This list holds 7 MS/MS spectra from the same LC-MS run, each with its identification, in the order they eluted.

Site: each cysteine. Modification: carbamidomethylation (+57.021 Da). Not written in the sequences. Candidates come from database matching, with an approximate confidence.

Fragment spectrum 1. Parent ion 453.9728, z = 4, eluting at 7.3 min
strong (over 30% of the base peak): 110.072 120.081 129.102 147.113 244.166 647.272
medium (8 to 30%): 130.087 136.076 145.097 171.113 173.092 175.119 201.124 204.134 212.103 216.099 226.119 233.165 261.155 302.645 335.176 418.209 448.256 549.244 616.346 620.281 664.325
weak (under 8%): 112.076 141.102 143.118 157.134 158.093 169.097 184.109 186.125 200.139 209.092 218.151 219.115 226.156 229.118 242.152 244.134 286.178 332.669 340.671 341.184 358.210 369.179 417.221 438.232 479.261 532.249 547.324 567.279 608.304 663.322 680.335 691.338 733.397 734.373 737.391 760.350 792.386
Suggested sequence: DKDLAHIGAHM(ox)EAFNK (0.90)
Marked peaks:
147.113 y1
261.155 y2
479.261 y4
608.304 y5
567.279 y10²⁺
680.335 b6
340.671 b6²⁺
129.102 y1-H2O
130.087 y1-NH3
691.338 y6-CH4SO
226.119 b2-H2O
242.152 internal IGA
110.072 imm(H)
120.081 imm(F)

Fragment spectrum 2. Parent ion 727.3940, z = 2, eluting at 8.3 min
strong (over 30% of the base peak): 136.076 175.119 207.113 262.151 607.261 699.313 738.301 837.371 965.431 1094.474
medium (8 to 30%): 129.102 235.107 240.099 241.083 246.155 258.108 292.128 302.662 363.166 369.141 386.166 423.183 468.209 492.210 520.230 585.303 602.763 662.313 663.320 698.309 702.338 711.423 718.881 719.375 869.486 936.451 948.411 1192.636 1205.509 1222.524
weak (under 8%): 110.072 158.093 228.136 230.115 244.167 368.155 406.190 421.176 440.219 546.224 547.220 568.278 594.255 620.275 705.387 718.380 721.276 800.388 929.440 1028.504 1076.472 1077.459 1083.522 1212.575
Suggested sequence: LGVRVETNPPESR (0.90)
Marked peaks:
175.119 y1
262.151 y2
585.303 y5
800.388 y7
929.440 y8
1028.504 y9
869.486 b8
1192.636 b11
158.093 y1-NH3
568.278 y5-NH3
718.380 prec-H2O²⁺
718.881 prec-NH3²⁺

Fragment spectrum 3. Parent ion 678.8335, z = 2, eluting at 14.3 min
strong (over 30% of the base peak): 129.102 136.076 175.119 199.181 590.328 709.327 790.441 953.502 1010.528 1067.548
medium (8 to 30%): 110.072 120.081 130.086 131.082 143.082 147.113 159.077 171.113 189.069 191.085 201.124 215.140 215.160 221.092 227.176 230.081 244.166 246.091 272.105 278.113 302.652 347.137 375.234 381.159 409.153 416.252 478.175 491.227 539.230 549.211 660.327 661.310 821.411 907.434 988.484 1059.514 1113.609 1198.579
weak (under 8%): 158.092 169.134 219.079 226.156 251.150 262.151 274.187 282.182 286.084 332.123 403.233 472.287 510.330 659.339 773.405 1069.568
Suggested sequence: ASMGGYISSQTVR (0.99)
Marked peaks:
175.119 y1
274.187 y2
375.234 y3
590.328 y5
790.441 y7
953.502 y8
1010.528 y9
1067.548 y10
1198.579 y11
159.077 b2
347.137 b4
158.092 y1-NH3
659.339 y6-H2O
660.327 y6-NH3
272.105 b3-H2O
549.211 b6-H2O
131.082 a2
189.069 internal MG
191.085 internal SM-CO
201.124 internal IS
219.079 internal SM
221.092 internal GY
246.091 internal MGG
278.113 internal GGY
409.153 internal MGGY
136.076 imm(Y)

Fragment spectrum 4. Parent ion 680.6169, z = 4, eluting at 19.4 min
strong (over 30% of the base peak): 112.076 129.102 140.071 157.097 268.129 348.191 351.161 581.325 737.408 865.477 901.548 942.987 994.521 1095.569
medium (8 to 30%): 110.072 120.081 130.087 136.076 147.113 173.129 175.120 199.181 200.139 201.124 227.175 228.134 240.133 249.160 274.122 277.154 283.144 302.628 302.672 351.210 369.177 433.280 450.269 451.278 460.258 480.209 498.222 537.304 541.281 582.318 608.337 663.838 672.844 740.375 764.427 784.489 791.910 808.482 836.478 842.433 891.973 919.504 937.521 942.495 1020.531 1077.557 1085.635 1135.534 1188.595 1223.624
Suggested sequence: RGPVGNVGVTVTPDRLVFDAQHQTR (0.90)
Marked peaks:
175.120 y1
541.281 y4
740.375 y6
791.910 y13²⁺
842.433 y14²⁺
891.973 y15²⁺
942.495 y16²⁺
1020.531 y18²⁺
581.325 b6
737.408 b8
836.478 b9
937.521 b10
919.504 b10-H2O
460.258 b10-H2O²⁺
808.482 a9
110.072 imm(H)
120.081 imm(F)

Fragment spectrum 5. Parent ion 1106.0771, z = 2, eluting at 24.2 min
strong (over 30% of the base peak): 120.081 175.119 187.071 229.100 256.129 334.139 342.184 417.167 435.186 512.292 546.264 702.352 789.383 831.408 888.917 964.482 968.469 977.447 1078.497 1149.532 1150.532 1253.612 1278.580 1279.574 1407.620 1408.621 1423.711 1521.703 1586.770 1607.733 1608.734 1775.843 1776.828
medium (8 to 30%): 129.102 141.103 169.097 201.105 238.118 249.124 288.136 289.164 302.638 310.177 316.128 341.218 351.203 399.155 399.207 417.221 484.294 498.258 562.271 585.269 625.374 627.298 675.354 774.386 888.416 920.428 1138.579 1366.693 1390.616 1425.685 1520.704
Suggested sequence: LGIPMIYGIDAVHGHNNVYK (0.99)
Marked peaks:
310.177 y2
774.386 y6
831.408 y7
968.469 y8
1138.579 y10
1253.612 y11
627.298 y11²⁺
1366.693 y12
1423.711 y13
1586.770 y14
964.482 y17²⁺
512.292 b5
625.374 b6
129.102 y1-H2O
484.294 a5
342.184 internal IPM
399.207 internal GIPM
562.271 internal PMIYG
675.354 internal PMIYGI
Probable co-eluting peptide: EGFTPASIEEATGMSGVEQNR [z=2] - y1 175.119, b2 187.071, y2 289.164, b3 334.139, y3 417.221, b4 435.186, y4 546.264, y6 702.352, y7 789.383, y8 920.428, y9 977.447, y10 1078.497, y11 1149.532, y12 1278.580, y13 1407.620, y14 1520.704, y15 1607.733

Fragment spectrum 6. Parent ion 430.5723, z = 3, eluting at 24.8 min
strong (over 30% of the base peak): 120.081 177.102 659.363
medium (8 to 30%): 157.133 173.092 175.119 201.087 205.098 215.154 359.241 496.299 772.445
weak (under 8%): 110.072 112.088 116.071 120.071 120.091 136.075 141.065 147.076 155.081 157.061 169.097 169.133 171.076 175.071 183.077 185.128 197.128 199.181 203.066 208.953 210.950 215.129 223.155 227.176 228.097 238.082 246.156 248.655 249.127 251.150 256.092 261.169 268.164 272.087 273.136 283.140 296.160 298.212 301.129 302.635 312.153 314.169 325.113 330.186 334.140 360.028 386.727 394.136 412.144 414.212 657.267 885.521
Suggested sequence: GFEAIIYHIAR (0.99)
Marked peaks:
175.119 y1
246.156 y2
359.241 y3
496.299 y4
248.655 y4²⁺
659.363 y5
330.186 y5²⁺
772.445 y6
386.727 y6²⁺
205.098 b2
334.140 b3
177.102 a2
157.133 internal AI-CO
173.092 internal EA-CO
183.077 internal EA-H2O
185.128 internal AI
199.181 internal II-CO
201.087 internal EA
223.155 internal HI-CO
227.176 internal II
251.150 internal HI
273.136 internal YH-CO
296.160 internal EAI-H2O
298.212 internal AII
301.129 internal YH
314.169 internal EAI
414.212 internal IYH
110.072 imm(H)
112.088 imm(R-NH3)
120.081 imm(F)
136.075 imm(Y)

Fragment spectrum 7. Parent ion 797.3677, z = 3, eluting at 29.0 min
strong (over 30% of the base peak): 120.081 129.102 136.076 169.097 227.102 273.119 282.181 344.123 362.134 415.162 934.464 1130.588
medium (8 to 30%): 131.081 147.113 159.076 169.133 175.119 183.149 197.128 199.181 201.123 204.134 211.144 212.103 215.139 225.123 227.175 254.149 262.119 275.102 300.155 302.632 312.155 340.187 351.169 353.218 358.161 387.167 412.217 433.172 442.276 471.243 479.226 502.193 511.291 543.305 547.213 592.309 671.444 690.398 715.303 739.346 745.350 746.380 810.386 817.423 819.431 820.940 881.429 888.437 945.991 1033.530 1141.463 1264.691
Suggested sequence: (pyro)-QYSANPALFNSDFAAAM(ox)IQM(ox)GK (0.99)
Marked peaks:
147.113 y1
204.134 y2
351.169 y3
479.226 y4
592.309 y5
739.346 y6
810.386 y7
275.102 b2
362.134 b3
433.172 b4
547.213 b5
715.303 b7
129.102 y1-H2O
746.380 y7-CH4SO
817.423 y8-CH4SO
344.123 b3-H2O
415.162 b4-H2O
273.119 internal SAN
282.181 internal PAL
120.081 imm(F)
136.076 imm(Y)

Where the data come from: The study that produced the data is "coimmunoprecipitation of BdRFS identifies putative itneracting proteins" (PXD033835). The analysed material came from Brachypodium distachyon. The sample: material: leaf; health: healthy; extract: co-immunoprecipitation eluate, in-gel trypsin digest. The peptides come from proteins digested with trypsin. Acquired on Q Exactive HF with HCD.